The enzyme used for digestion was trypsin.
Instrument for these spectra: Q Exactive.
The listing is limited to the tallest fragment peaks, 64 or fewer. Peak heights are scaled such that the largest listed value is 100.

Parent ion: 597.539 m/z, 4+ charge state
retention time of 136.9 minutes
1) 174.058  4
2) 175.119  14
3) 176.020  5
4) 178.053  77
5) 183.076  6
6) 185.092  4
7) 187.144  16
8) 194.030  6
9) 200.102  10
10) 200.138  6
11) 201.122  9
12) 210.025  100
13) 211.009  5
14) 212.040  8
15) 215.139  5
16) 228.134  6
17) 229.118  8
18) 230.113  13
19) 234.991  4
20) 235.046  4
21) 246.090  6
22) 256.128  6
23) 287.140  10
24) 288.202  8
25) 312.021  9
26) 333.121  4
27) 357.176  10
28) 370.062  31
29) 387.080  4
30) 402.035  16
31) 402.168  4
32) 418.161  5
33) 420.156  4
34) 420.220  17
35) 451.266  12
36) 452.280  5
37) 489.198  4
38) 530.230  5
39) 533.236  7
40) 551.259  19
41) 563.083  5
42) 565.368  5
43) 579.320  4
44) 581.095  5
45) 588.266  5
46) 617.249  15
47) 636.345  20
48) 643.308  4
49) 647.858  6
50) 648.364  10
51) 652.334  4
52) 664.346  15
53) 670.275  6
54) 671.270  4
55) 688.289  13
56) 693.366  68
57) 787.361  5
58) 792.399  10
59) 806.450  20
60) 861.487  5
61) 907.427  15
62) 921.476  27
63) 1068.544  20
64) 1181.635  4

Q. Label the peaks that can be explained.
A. 175.119 y1 +R | 288.202 y2 +L | 451.266 y3 +Y | 579.320 y4 +Q | 636.345 y5 +G | 693.366 y6 +G | 806.450 y7 +L | 921.476 y8 +D | 1068.544 y9 +F | 1181.635 y10 +L | 200.102 b2 +AQ | 617.249 b6 | 688.289 b7 +A | 787.361 b8 +V | 183.076 b2-NH3 | 670.275 b7-H2O | 228.134 int. LGG | 333.121 int. SMN | 420.156 int. SSMN

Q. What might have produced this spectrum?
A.
#1 AQSSQDAVSSMNLFDLGGQYLR (confidence 99%)

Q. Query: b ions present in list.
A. b2, b6, b7 and b8.

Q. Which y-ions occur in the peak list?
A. y1, y2, y3, y4, y5, y6, y7, y8, y9 and y10.

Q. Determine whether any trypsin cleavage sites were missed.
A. Zero.